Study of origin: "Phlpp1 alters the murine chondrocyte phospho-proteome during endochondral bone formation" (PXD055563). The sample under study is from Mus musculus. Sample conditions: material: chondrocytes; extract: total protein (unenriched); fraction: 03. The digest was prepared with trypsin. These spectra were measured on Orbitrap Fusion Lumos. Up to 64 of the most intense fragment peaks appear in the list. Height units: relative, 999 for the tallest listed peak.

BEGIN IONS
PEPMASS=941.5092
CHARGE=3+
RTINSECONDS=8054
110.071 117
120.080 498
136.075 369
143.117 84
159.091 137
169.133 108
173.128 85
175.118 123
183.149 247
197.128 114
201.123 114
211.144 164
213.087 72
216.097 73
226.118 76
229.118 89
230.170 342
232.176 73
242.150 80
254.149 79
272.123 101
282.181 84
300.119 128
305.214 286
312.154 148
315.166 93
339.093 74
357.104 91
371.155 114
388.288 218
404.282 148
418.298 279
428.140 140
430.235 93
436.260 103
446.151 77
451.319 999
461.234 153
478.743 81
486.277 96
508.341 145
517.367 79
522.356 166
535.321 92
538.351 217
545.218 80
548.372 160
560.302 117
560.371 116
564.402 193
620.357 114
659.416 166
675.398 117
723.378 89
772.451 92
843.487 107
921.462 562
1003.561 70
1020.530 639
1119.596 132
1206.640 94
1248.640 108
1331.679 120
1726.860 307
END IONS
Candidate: (+304.21)-VSEWDVVETIGDVFVASFSK(+304.21), very strong
Formula: C118[13C]14H202N24[15N]4O39
Calculated monoisotopic mass: 2821.5035 Da
Precursor error: +0.8 ppm
Explained intensity: 40%
Backbone bonds with an ion: 10 of 19
Protein match: Rho guanine nucleotide exchange factor 10 (Arhgef10, Q8C033)
Organism: Mus musculus
Measured neutral mass: 2821.506 Da
Peak assignments: 451.319 [y1 +K(+304.21)], 538.351 [y2 +S], 772.451 [y4 +SF], 843.487 [y5 +A], 404.282 [b1 +(+304.21)-V], 620.357 [b3 +SE], 921.462 [b5 +WD], 1020.530 [b6 +V], 1119.596 [b7 +V], 1248.640 [b8 +E], 1331.679 [b9-18], 272.123 [internal GDV], 120.080 [Imm-F], 159.091 [Imm-W], 305.214 [cleaved tag]